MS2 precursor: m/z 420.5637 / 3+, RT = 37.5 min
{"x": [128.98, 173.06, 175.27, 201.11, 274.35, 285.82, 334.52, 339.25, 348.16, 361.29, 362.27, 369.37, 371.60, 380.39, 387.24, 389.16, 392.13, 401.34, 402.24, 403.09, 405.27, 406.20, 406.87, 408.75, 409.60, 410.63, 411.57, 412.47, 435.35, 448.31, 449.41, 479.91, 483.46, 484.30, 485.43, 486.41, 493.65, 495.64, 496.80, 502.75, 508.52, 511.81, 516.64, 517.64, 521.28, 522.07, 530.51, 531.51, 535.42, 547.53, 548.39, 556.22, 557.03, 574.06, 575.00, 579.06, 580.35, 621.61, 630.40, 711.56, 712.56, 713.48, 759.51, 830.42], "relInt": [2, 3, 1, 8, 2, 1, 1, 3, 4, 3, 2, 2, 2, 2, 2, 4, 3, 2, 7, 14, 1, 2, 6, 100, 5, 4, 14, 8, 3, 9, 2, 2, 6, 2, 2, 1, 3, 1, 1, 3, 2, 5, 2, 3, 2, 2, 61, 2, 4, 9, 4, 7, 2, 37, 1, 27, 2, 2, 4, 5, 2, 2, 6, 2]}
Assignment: LSTKAPDVSWR (prob. 0.99)
Molecular formula: C56H90N16O17
Monoisotopic mass: 1258.6670 Da
Error: +1.8 ppm
Bond coverage: 6 of 10
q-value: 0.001
Assignments:
| m/z | ion |
|---|---|
| 201.11 | b2 |
| 361.29 | y2 |
| 448.31 | y3 |
| 449.41 | y3 isotope |
| 483.46 | b5-H2O |
| 484.30 | b5-H2O isotope |
| 530.51 | y9++ |
| 547.53 | y4 |
| 548.39 | y4 isotope |
| 574.06 | y10++ |
| 713.48 | b7 |
| 759.51 | y6 |

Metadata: The sample derives from Magallana gigas. The sample: material: gill mitochondria. Digestion enzyme: trypsin. Ions fragmented via CID. Expect fragment mass errors of up to 0.5 m/z.